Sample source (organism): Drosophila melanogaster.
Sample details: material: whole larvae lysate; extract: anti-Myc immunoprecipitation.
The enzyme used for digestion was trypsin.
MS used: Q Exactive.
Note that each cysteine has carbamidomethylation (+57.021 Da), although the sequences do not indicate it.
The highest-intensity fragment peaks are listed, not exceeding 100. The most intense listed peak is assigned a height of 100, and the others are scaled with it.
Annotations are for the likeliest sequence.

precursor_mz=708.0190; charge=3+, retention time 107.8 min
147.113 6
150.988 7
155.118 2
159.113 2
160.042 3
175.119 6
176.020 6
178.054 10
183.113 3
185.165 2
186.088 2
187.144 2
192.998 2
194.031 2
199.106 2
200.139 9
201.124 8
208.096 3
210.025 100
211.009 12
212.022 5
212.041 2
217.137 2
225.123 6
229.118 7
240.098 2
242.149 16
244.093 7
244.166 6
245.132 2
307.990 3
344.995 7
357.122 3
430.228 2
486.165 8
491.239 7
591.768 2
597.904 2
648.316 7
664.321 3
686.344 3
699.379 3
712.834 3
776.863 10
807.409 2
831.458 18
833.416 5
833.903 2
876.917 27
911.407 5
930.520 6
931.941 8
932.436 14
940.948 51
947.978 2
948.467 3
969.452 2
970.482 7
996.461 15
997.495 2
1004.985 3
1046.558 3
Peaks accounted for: y1 +R (175.12); y4 +GQM (491.24); y7 +QYE (911.41); y9^2 +RD (591.77); y10^2 +L (648.32); y11^2 +E (712.83); y12^2 +Q (776.86); y13^2 +L (833.42); y14^2 +S (876.92); y15^2 +Q (940.95); y16^2 +Q (1004.99); b2 +LQ (242.15); y15-H2O^2 (931.94); y15-NH3^2 (932.44); y16-NH3^2 (996.46); b2-NH3 (225.12); b13-H2O^2 (807.41)
Call: LQQSLQELRDQYEGQMR [99%]
Mods: none; Calculated monoisotopic mass: 2121.0273 Da; Precursor mass error: +3.7 ppm; Explained intensity: 39%; Bond coverage: 11 of 16; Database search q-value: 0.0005; Species: Drosophila melanogaster